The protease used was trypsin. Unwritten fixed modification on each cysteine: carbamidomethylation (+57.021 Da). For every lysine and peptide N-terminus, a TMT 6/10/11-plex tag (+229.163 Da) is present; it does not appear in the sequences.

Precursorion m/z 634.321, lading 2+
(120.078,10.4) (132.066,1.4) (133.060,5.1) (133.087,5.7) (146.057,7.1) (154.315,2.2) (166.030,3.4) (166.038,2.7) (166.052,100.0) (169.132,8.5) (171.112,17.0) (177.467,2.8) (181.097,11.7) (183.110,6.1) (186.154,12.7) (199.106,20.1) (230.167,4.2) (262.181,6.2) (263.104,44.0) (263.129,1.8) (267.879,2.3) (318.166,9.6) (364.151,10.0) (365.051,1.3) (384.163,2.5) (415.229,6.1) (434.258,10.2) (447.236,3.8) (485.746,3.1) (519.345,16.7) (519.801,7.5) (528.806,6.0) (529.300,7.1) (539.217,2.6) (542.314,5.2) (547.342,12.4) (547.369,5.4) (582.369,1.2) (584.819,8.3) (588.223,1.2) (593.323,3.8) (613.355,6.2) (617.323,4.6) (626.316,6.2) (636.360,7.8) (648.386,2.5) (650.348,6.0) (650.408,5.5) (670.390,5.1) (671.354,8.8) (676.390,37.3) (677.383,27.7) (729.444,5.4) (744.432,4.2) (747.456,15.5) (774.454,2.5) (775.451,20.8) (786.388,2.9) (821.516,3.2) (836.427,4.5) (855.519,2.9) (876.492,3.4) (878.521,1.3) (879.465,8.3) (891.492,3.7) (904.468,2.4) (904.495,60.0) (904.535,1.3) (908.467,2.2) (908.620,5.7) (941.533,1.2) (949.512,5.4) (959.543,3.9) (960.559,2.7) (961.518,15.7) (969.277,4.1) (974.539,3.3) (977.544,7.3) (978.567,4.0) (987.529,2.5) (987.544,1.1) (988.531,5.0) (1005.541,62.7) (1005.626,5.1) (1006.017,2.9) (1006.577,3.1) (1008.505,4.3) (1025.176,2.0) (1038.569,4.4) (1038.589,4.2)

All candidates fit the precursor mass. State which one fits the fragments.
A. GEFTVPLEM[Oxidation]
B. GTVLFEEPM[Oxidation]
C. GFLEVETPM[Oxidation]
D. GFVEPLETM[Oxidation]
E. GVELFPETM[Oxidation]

Option C. Series b and y, matched ions: 1 for A, 5 for B, 9 for C, 2 for D and 2 for E.

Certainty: 99%
Ions assigned: 120.08 -> F immonium; 166.05 -> y1; 199.11 -> y2-CH4SO; 230.17 -> tag ion; 263.10 -> y2; 364.15 -> y3; 434.26 -> b2; 519.35 -> a3; 547.34 -> b3; 648.39 -> a4; 676.39 -> b4; 747.46 -> a5; 775.45 -> b5; 904.50 -> b6; 977.54 -> a7; 987.53 -> b7-H2O; 1005.54 -> b7